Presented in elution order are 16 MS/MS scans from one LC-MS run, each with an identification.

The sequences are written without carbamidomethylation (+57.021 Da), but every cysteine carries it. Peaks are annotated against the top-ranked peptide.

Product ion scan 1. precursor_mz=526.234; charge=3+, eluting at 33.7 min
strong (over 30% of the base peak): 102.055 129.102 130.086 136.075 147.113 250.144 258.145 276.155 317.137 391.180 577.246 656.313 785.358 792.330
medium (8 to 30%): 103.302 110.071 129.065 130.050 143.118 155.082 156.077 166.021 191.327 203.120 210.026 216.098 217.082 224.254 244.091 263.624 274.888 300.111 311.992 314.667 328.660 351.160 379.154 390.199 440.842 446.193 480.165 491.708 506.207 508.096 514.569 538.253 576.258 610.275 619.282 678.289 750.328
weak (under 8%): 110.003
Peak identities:
y1+ +K: 147.113
y2+ +E: 276.155
y3+ +N[Deamidated]: 391.180
y4+ +D: 506.207
y5+ +A: 577.246
y6+ +T: 678.289
y7+ +N: 792.330
b2+ +CR: 317.137
b5+ +PLE: 656.313
b5++: 328.660
b6+ +E: 785.358
y1-H2O+: 129.102
y1-NH3+: 130.086
y2-H2O+: 258.145
b2-NH3+: 300.111
internal-NT: 216.098
internal-EN: 244.091
immonium E: 102.055
Proposed peptide: CRPLEENTADN[Deamidated]EK
Match confidence: 0.99
Molecular formula: C62H101N19O27S
Bonds covered: 9 of 12
Protein match: E3 SUMO-protein ligase RanBP2 (RANBP2, P49792)
Observed mass: 1575.680 Da

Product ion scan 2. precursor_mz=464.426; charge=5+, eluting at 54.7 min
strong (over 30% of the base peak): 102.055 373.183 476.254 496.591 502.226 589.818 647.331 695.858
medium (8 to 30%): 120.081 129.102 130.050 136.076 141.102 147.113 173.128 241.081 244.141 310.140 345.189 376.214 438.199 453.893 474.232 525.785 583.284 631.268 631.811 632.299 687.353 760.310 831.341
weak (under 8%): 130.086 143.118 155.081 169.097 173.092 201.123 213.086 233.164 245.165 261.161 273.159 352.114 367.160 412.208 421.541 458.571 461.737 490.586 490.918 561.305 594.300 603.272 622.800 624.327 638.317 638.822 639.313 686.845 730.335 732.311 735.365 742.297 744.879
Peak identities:
y1+ +K: 147.113
y5++: 376.214
y7++ +AE: 476.254
y8++ +V: 525.785
y9++ +A: 561.305
y10++ +G: 589.818
y11++ +D: 647.331
y12++ +P: 695.858
y13+++ +P: 496.591
b2+ +RS: 244.141
b3+ +E: 373.183
b4+ +E: 502.226
b5+ +E: 631.268
b6+ +E: 760.310
b7+ +A: 831.341
y1-H2O+: 129.102
y1-NH3+: 130.086
y11-NH3++: 638.822
b6-H2O+: 742.297
a3+: 345.189
a4+: 474.232
a5+: 603.272
a6+: 732.311
internal-AP-CO: 141.102
internal-AP: 169.097
internal-PD: 213.086
internal-PPD: 310.140
internal-PPDG: 367.160
internal-PPDGA: 438.199
immonium E: 102.055
immonium Y: 136.076
Proposed peptide: RSEEEEAPPDGAVAEYRREK
Match confidence: 0.99
Molecular formula: C96H152N30O37
Bonds covered: 14 of 19
Protein match: Spliceosome-associated protein CWC27 homolog (CWC27, Q6UX04)
Observed mass: 2317.094 Da

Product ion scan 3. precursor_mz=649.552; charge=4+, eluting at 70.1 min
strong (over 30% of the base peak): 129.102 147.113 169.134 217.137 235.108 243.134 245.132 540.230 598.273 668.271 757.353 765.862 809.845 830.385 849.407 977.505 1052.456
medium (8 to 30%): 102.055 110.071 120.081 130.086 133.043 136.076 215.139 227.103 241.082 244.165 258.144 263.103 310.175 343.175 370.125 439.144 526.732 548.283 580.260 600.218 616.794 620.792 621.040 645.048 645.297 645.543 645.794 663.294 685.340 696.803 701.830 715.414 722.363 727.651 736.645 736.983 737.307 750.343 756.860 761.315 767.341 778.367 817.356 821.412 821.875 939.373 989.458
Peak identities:
y1+ +K: 147.113
y4+ +CLQ: 548.283
y5+ +H: 685.340
y5++: 343.175
y11++: 696.803
y12++ +E: 761.315
y13++ +P: 809.845
y13+++: 540.230
y19+++: 778.367
y20++++ +F: 620.792
b2+ +DF: 263.103
b6+: 750.343
b7+ +V: 849.407
b8+ +K: 977.505
b18+++: 736.645
y1-H2O+: 129.102
y1-NH3+: 130.086
y2-NH3+: 258.144
a2+: 235.108
a7+: 821.412
precursor-H2O++++: 645.048
precursor-NH3++++: 645.297
immonium E: 102.055
immonium H: 110.071
immonium F: 120.081
immonium C(cam): 133.043
y20++++ isotope: 621.040
precursor-NH3++++ isotope: 645.543
precursor-NH3++++ 2nd isotope: 645.794
b18+++ isotope: 736.983
Proposed peptide: DFTTREVKPEETTCSEHCLQK
Match confidence: 0.99
Molecular formula: C107H171N31O40S2
Bonds covered: 11 of 20
Protein match: Mitochondrial import inner membrane translocase subunit Tim9 (TIMM9, Q9Y5J7)
Observed mass: 2594.179 Da

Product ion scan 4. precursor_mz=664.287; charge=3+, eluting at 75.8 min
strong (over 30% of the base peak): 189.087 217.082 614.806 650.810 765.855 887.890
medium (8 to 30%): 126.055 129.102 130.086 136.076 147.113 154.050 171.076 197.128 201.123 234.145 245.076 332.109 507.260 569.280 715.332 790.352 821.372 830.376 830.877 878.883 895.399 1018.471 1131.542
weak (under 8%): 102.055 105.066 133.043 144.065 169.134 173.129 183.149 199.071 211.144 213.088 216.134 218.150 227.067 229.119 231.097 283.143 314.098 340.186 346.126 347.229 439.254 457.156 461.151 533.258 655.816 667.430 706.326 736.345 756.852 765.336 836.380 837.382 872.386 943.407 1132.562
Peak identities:
y1+ +K: 147.113
y2+ +S: 234.145
y3+ +L: 347.229
y4+ +C: 507.260
y10++: 569.280
y11++ +Y: 650.810
y12++ +E: 715.332
y13++ +T: 765.855
y14++ +E: 830.376
y15++ +D: 887.890
b2+ +SE: 217.082
b3+ +D: 332.109
b4+ +E: 461.151
y1-H2O+: 129.102
y1-NH3+: 130.086
y2-H2O+: 216.134
y12-H2O++: 706.326
y13-H2O++: 756.852
y14-H2O++: 821.372
y15-H2O++: 878.883
y16-H2O++: 943.407
b2-H2O+: 199.071
b3-H2O+: 314.098
a2+: 189.087
internal-SI-CO: 173.129
internal-SI: 201.123
internal-ET-H2O: 213.088
internal-ED-H2O: 227.067
internal-ET: 231.097
internal-ED: 245.076
internal-DET: 346.126
immonium E: 102.055
immonium C(cam): 133.043
immonium Y: 136.076
y14++ isotope: 830.877
Proposed peptide: SEDETEYGCRGSICLSK
Match confidence: 0.99
Molecular formula: C79H127N23O33S2
Bonds covered: 10 of 16
Protein match: Ceramide transfer protein (CERT1, Q9Y5P4)
Observed mass: 1989.839 Da

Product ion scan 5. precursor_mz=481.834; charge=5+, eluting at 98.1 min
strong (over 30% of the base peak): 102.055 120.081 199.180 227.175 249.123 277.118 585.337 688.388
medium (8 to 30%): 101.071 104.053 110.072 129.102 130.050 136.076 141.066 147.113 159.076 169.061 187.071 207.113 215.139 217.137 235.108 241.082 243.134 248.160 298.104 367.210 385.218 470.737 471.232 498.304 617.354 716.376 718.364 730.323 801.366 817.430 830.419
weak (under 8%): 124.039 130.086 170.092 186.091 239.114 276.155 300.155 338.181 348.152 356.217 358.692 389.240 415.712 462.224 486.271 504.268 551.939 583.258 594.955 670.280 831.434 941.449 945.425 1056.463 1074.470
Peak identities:
y1+ +K: 147.113
y2+ +T: 248.160
y3+ +H: 385.218
y4+ +I: 498.304
y5+ +S: 585.337
y6+ +M: 716.376
y6++: 358.692
y7+ +N: 830.419
y7++: 415.712
b2+ +LL: 227.175
b3+ +E: 356.217
y1-H2O+: 129.102
y1-NH3+: 130.086
y3-H2O+: 367.210
y8-NH3+: 941.449
y8-H2O++: 470.737
y8-NH3++: 471.232
b17-H2O++: 945.425
a2+: 199.180
internal-LEG: 300.155
internal-SIH: 338.181
immonium Q: 101.071
immonium E: 102.055
immonium M: 104.053
immonium H: 110.072
Proposed peptide: LLEGEESRLESGM[Oxidation]QNMSIHTK
Match confidence: 0.90
Molecular formula: C98H165N29O37S2
Bonds covered: 9 of 20
Protein match: Keratin, type II cytoskeletal 8 (KRT8, P05787)
Observed mass: 2404.134 Da

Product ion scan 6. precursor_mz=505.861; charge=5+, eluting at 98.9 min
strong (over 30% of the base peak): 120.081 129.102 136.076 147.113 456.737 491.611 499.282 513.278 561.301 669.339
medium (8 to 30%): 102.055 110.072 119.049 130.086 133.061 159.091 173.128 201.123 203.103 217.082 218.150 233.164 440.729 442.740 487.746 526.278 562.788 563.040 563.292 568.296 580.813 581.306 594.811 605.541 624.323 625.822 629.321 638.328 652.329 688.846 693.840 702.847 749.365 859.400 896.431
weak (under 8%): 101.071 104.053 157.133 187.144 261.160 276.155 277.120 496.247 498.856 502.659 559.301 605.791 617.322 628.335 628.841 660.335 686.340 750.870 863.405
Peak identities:
y1+ +K: 147.113
y2+ +E: 276.155
y7++: 440.729
y9++ +LQ: 561.301
y10++ +E: 625.822
y11++ +S: 669.339
y12++ +Y: 750.870
b8++: 456.737
b9++ +L: 513.278
b10++ +Y: 594.811
b11++ +S: 638.328
b12++ +E: 702.847
y1-H2O+: 129.102
y1-NH3+: 130.086
y8-NH3++: 496.247
y11-H2O++: 660.335
b11-H2O++: 629.321
b12-H2O++: 693.840
internal-SE: 217.082
internal-FE: 277.120
immonium Q: 101.071
immonium E: 102.055
immonium F: 120.081
immonium Y: 136.076
Proposed peptide: AARARQEELYSELQARETFEK
Match confidence: 0.90
Molecular formula: C108H173N33O37
Bonds covered: 8 of 20
Protein match: Plectin (PLEC, Q15149)
Observed mass: 2524.269 Da

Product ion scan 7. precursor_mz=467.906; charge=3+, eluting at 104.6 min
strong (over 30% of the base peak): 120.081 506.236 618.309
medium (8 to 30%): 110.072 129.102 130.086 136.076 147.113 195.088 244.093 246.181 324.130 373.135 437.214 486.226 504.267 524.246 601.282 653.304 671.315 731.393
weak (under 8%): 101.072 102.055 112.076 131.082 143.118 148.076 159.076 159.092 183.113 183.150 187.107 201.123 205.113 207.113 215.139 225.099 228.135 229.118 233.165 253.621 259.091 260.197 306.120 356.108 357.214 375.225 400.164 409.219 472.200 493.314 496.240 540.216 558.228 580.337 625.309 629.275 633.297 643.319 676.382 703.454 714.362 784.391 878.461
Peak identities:
y1+ +K: 147.113
y2+ +V: 246.181
y3+ +E: 375.225
y4+ +E: 504.267
y5+ +N: 618.309
y6+ +L: 731.393
y7+ +F: 878.461
b2+ +HG: 195.088
b3+ +E: 324.130
b4+ +I: 437.214
b5+ +S: 524.246
b6+ +F: 671.315
y1-H2O+: 129.102
y1-NH3+: 130.086
y3-H2O+: 357.214
y5-NH3+: 601.282
y6-NH3+: 714.362
b3-H2O+: 306.120
b5-H2O+: 506.236
b5-H2O++: 253.621
b6-H2O+: 653.304
a4+: 409.219
a6+: 643.319
internal-IS-H2O: 183.113
internal-IS: 201.123
internal-LN: 228.135
internal-EV: 229.118
internal-NE: 244.093
internal-EE: 259.091
internal-NEE: 373.135
internal-NEEV: 472.200
immonium E: 102.055
immonium H: 110.072
immonium F: 120.081
Proposed peptide: HGEISFLNEEVK
Match confidence: 0.99
Molecular formula: C62H96N16O21
Bonds covered: 10 of 11
Protein match: A-kinase anchor protein 9 (AKAP9, Q99996)
Observed mass: 1400.696 Da

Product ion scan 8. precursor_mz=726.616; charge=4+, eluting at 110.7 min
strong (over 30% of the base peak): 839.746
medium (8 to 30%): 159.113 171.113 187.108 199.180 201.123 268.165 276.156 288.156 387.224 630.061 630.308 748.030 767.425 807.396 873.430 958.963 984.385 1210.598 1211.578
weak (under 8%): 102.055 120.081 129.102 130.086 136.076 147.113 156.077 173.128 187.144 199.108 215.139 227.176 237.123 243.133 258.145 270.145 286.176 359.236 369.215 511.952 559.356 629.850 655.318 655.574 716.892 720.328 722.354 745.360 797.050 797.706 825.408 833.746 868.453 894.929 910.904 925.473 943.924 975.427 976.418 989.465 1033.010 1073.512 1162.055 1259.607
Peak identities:
y1+ +K: 147.113
y2+ +E: 276.156
y12++: 716.892
y13++ +T: 767.425
y13+++: 511.952
y15++ +SD: 868.453
y16++ +N: 925.473
y18++ +SQ: 1033.010
y20++ +EE: 1162.055
y21++ +P: 1210.598
y21+++: 807.396
y22+++ +P: 839.746
y23+++ +T: 873.430
b2+ +VS: 187.108
b3+ +V: 286.176
b4+ +T: 387.224
y1-H2O+: 129.102
y1-NH3+: 130.086
y2-H2O+: 258.145
b3-H2O+: 268.165
b4-H2O+: 369.215
a2+: 159.113
precursor-NH3++++: 722.354
internal-TP-CO: 171.113
internal-VT-CO: 173.128
internal-TP: 199.108
internal-VT: 201.123
internal-SVT-H2O: 270.145
internal-SVT: 288.156
immonium E: 102.055
Proposed peptide: VSVTPPEESQNSDTPPRPDRLPLDEK
Match confidence: 0.90
Molecular formula: C123H199N35O46
Bonds covered: 12 of 25
Protein match: Tyrosine-protein phosphatase non-receptor type 12 (PTPN12, Q05209)
Observed mass: 2902.435 Da

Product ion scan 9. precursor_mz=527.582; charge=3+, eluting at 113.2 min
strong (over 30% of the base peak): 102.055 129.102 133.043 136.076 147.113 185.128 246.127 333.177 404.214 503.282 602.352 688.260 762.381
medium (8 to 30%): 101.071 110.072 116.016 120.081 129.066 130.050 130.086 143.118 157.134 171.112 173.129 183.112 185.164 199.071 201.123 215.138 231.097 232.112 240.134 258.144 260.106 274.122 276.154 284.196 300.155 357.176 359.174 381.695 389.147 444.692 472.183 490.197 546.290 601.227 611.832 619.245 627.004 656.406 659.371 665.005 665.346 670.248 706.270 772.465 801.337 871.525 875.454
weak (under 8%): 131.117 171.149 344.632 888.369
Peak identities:
y1+ +K: 147.113
y2+ +E: 276.154
y3+ +G: 333.177
y4+ +A: 404.214
y5+ +V: 503.282
y6+ +V: 602.352
y7+ +C: 762.381
y7++: 381.695
b2+ +CI: 274.122
b3+ +D: 389.147
b4+ +T: 490.197
b5+ +E: 619.245
b6+ +S: 706.270
y1-H2O+: 129.102
y1-NH3+: 130.086
y2-H2O+: 258.144
b4-H2O+: 472.183
b5-H2O+: 601.227
b6-H2O+: 688.260
b7-H2O+: 801.337
a1+: 133.043
a2+: 246.127
internal-AG-CO: 101.071
internal-AG: 129.066
internal-VA-CO: 143.118
internal-VA: 171.112
internal-SL-CO: 173.129
internal-SL-H2O: 183.112
internal-SL: 201.123
internal-TE: 231.097
internal-CV-CO: 232.112
internal-CV: 260.106
internal-VAGE: 357.176
internal-CVV: 359.174
immonium E: 102.055
Proposed peptide: CIDTESLCVVAGEK
Match confidence: 0.99
Molecular formula: C64H109N17O25S2
Bonds covered: 12 of 13
Protein match: Exosome complex component RRP45 (EXOSC9, Q06265)
Observed mass: 1579.724 Da

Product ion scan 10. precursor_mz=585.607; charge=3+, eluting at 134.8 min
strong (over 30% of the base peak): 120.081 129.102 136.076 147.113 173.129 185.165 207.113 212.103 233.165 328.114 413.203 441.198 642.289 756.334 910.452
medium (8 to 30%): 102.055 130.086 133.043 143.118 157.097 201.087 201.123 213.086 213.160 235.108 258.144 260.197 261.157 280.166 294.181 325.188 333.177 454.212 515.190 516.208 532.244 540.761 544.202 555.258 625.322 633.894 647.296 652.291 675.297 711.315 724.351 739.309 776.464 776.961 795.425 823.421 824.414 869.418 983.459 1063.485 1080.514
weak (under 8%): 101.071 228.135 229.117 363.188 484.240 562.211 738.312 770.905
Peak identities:
y1+ +K: 147.113
y2+ +F: 294.181
y3+ +C: 454.212
y4+ +T: 555.258
y5+ +S: 642.289
y6+ +N: 756.334
y7+ +I: 869.418
y8+ +N: 983.459
y9+ +P: 1080.514
y9++: 540.761
b2+ +YA: 235.108
b5+ +PDD: 562.211
b6+ +I: 675.297
y1-H2O+: 129.102
y1-NH3+: 130.086
y6-NH3+: 739.309
y9-NH3+: 1063.485
y9-NH3++: 532.244
b5-H2O+: 544.202
a2+: 207.113
internal-IPN: 325.188
internal-PDD: 328.114
internal-PDDI: 441.198
internal-PDDIPN: 652.291
immonium F: 120.081
immonium C(cam): 133.043
immonium Y: 136.076
Proposed peptide: YAPDDIPNINSTCFK
Match confidence: 0.99
Molecular formula: C77H115N19O26S
Bonds covered: 11 of 14
Protein match: Afadin (AFDN, P55196)
Observed mass: 1753.799 Da

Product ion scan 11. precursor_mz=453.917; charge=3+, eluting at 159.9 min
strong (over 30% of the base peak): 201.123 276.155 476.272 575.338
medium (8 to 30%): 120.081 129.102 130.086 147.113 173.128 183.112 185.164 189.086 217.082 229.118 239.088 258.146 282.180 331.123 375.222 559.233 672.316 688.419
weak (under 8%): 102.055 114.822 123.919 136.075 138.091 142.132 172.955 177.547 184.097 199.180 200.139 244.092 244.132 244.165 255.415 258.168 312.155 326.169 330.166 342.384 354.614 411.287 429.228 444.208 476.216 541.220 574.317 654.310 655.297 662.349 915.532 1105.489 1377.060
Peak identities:
y1+ +K: 147.113
y2+ +E: 276.155
y3+ +V: 375.222
y4+ +T: 476.272
y5+ +V: 575.338
y6+ +L: 688.419
b2+ +DL: 229.118
b5+ +SEN: 559.233
b6+ +L: 672.316
y1-H2O+: 129.102
y1-NH3+: 130.086
y2-H2O+: 258.146
b5-H2O+: 541.220
b6-H2O+: 654.310
b6-NH3+: 655.297
a2+: 201.123
internal-SE-CO: 189.086
internal-SE: 217.082
internal-EN: 244.092
internal-LSE-H2O: 312.155
internal-LSE: 330.166
internal-SEN: 331.123
internal-LSEN: 444.208
immonium E: 102.055
Proposed peptide: DLSENLLVTVEK
Match confidence: 0.99
Molecular formula: C59H102N14O22
Bonds covered: 8 of 11
Protein match: Tetratricopeptide repeat protein 39B (TTC39B, Q5VTQ0)
Observed mass: 1358.729 Da

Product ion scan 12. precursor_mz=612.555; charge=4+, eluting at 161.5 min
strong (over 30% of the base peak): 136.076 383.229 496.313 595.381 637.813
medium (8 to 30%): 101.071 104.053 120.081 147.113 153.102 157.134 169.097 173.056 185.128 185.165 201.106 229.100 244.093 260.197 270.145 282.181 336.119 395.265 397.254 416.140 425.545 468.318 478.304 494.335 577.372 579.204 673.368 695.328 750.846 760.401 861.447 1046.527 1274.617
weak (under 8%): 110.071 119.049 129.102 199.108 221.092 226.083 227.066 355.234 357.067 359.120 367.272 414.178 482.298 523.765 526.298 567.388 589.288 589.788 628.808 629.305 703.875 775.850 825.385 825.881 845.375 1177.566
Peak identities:
y1+ +K: 147.113
y2+ +L: 260.197
y3+ +H: 397.254
y4+ +E: 526.298
y5+ +F: 673.368
y6+ +S: 760.401
y7+ +T: 861.447
y9+ +GQ: 1046.527
y9++: 523.765
y10+ +M: 1177.566
y10++: 589.288
y11+ +P: 1274.617
y11++: 637.813
y11+++: 425.545
y12++ +D: 695.328
y15++ +GDQ: 845.375
b2+ +TP: 199.108
b3+ +A: 270.145
b4+ +L: 383.229
b5+ +I: 496.313
b6+ +V: 595.381
y1-H2O+: 129.102
y11-H2O++: 628.808
y11-NH3++: 629.305
y13-NH3++: 750.846
b5-H2O+: 478.304
b6-H2O+: 577.372
a4+: 355.234
a5+: 468.318
a6+: 567.388
internal-AL-CO: 157.134
internal-PA: 169.097
internal-GD: 173.056
internal-AL: 185.128
internal-PM-CO: 201.106
internal-YG: 221.092
internal-PM: 229.100
internal-DQ: 244.093
internal-PAL: 282.181
internal-YGD: 336.119
internal-DQD: 359.120
internal-PALI: 395.265
internal-FEH: 414.178
internal-GDQD: 416.140
internal-PALIV: 494.335
immonium Q: 101.071
immonium M: 104.053
immonium H: 110.071
immonium F: 120.081
immonium Y: 136.076
y10++ isotope: 589.788
Proposed peptide: TPALIVYGDQDPMGQTSFEHLK
Match confidence: 0.99
Molecular formula: C109H167N27O35S
Bonds covered: 17 of 21
Protein match: Putative protein-lysine deacylase ABHD14B (ABHD14B, Q96IU4)
Observed mass: 2446.191 Da

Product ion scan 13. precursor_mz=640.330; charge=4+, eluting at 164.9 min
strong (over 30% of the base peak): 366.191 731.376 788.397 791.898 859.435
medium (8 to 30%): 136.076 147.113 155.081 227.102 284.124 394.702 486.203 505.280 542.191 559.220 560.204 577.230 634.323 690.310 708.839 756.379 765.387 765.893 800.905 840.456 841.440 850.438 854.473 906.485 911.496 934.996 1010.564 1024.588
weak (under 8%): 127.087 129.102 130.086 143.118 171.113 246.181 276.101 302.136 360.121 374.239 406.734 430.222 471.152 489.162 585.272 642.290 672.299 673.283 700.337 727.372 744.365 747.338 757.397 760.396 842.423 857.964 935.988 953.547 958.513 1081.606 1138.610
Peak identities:
y1+ +K: 147.113
y2+ +V: 246.181
y3+ +Q: 374.239
y4+ +M: 505.280
y5+ +E: 634.323
y6+ +P: 731.376
y6++: 366.191
y7+ +G: 788.397
y7++: 394.702
y8+ +A: 859.435
y8++: 430.222
y9+ +V: 958.513
y16++: 857.964
y17++ +P: 906.485
y18++ +G: 934.996
b2+ +QM[Oxidation]: 276.101
b5+ +TEA: 577.230
b6+ +I: 690.310
b7+ +G: 747.338
b13++: 708.839
b14++ +L: 765.387
b15++ +A: 800.905
b16++ +V: 850.438
y1-H2O+: 129.102
y1-NH3+: 130.086
b3-NH3+: 360.121
b4-NH3+: 489.162
b5-H2O+: 559.220
b5-NH3+: 560.204
b6-H2O+: 672.299
b6-NH3+: 673.283
b13-NH3++: 700.337
b14-H2O++: 756.379
b15-H2O++: 791.898
internal-GP-CO: 127.087
internal-IG-CO: 143.118
internal-GP: 155.081
internal-IG: 171.113
internal-PE: 227.102
internal-GPE: 284.124
internal-TEA: 302.136
internal-PEMQ: 486.203
internal-PEMQV: 585.272
b14++ isotope: 765.893
Proposed peptide: QM[Oxidation]TEAIGPSTIRDLAVAGPEMQVK
Match confidence: 0.99
Molecular formula: C108H184N30O37S2
Bonds covered: 16 of 23
Protein match: Major vault protein (MVP, Q14764)
Observed mass: 2557.291 Da

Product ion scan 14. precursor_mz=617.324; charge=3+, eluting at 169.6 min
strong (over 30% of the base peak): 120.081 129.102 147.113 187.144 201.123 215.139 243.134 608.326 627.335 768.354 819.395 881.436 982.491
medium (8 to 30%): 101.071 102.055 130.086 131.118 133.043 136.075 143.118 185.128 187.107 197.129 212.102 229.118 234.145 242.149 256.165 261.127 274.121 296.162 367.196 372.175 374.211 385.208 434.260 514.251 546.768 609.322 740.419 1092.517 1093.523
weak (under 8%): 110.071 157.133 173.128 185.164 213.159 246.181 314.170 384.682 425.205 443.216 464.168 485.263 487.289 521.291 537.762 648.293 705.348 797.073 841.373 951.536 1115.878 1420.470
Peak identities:
y1+ +K: 147.113
y2+ +S: 234.145
y4+ +SI: 434.260
y5+ +S: 521.291
y6+ +S: 608.326
y7+ +C: 768.354
y7++: 384.682
y8+ +L: 881.436
y9+ +T: 982.491
b2+ +LE: 243.134
b3+ +E: 372.175
b4+ +L: 485.263
b6+ +AA: 627.335
b7+ +L: 740.419
y1-H2O+: 129.102
y1-NH3+: 130.086
y10-NH3+: 1093.523
y10-H2O++: 546.768
b6-H2O+: 609.322
a2+: 215.139
internal-LA-CO: 157.133
internal-SI-CO: 173.128
internal-LA: 185.128
internal-SI: 201.123
internal-LQ: 242.149
internal-LAA: 256.165
internal-LC: 274.121
internal-ELA-H2O: 296.162
internal-ELA: 314.170
internal-ELAA: 385.208
internal-EELA: 443.216
immonium Q: 101.071
immonium E: 102.055
immonium C(cam): 133.043
Proposed peptide: LEELAALQTLCSSSISK
Match confidence: 0.99
Molecular formula: C78H136N20O29S
Bonds covered: 13 of 16
Protein match: Transmembrane protein 120B (TMEM120B, A0PK00)
Observed mass: 1848.950 Da

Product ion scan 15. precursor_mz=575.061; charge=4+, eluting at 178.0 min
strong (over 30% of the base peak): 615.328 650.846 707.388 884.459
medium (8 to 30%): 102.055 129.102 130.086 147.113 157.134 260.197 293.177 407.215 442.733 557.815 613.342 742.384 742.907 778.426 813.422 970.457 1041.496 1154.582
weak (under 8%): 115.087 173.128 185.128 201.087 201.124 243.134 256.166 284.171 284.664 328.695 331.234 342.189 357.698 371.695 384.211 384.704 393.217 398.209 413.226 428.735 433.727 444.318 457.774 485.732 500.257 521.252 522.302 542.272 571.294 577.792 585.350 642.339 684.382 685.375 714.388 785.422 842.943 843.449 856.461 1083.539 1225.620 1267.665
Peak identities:
y1+ +K: 147.113
y2+ +I: 260.197
y3+ +A: 331.234
y4+ +L: 444.318
y8++: 457.774
y10++ +AE: 557.815
y11++ +D: 615.328
y12++ +A: 650.846
y13++ +I: 707.388
y14++ +A: 742.907
y15++ +A: 778.426
y16++ +E: 842.943
b3+ +GQR: 342.189
b4+ +A: 413.226
b5+ +S: 500.257
b6+ +L: 613.342
b7+ +E: 742.384
b7++: 371.695
b8+ +A: 813.422
b8++: 407.215
b9+ +A: 884.459
b9++: 442.733
y1-H2O+: 129.102
y1-NH3+: 130.086
y12-NH3++: 642.339
b8-H2O++: 398.209
b9-H2O++: 433.727
a6+: 585.350
a7+: 714.388
a8+: 785.422
a9+: 856.461
internal-AI-CO: 157.134
internal-SL-CO: 173.128
internal-AI: 185.128
internal-EA: 201.087
internal-SL: 201.124
internal-LE: 243.134
internal-AAI: 256.166
immonium E: 102.055
y16++ isotope: 843.449
Proposed peptide: GQRASLEAAIADAEQRGELAIK
Match confidence: 0.99
Molecular formula: C96H165N31O34
Bonds covered: 15 of 21
Protein match: Keratin, type II cytoskeletal 8 (KRT8, P05787)
Observed mass: 2296.215 Da

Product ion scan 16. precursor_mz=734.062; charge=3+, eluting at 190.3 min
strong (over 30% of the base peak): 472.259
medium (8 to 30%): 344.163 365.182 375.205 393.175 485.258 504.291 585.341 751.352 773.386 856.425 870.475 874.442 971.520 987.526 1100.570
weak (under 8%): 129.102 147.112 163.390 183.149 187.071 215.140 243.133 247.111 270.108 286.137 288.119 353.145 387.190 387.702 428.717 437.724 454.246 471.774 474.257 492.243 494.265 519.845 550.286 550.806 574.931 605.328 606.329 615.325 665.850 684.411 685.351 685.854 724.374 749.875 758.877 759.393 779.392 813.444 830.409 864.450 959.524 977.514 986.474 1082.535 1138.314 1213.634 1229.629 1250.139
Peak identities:
y1+ +K: 147.112
y3+ +PM: 375.205
y4+ +P: 472.259
y5+ +I: 585.341
y6+ +V: 684.411
y7+ +E: 813.444
y8+ +G: 870.475
y9+ +T: 971.520
y10+ +E: 1100.570
y11+ +L: 1213.634
b4+: 504.291
b7+ +PGD: 773.386
b8+ +T: 874.442
b8++: 437.724
b9+ +I: 987.526
b9++: 494.265
b10++ +L: 550.806
b11+ +E: 1229.629
b11++: 615.325
b12++ +T: 665.850
b14++ +GE: 758.877
y1-H2O+: 129.102
y4-H2O+: 454.246
y10-H2O+: 1082.535
b8-H2O+: 856.425
b8-H2O++: 428.717
b9-H2O++: 485.258
b11-H2O++: 606.329
b13-H2O++: 685.351
b13-NH3++: 685.854
b14-H2O++: 749.875
a9+: 959.524
internal-GE: 187.071
internal-TI: 215.140
internal-LE: 243.133
internal-PGD: 270.108
internal-GEV: 286.137
internal-ETG: 288.119
Proposed peptide: SRIFPGDTILETGEVIPPMK
Match confidence: 0.99
Molecular formula: C99H162N24O30S
Bonds covered: 13 of 19
Protein match: NADH dehydrogenase [ubiquinone] 1 beta subcomplex subunit 6 (NDUFB6, O95139)
Observed mass: 2199.164 Da

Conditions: Species of origin: Homo sapiens. Conditions of this sample: material: colorectal tissue, microdissected cells (FFPE); clinical group: adenoma. The proteins had been digested by trypsin. Fragmentation: HCD.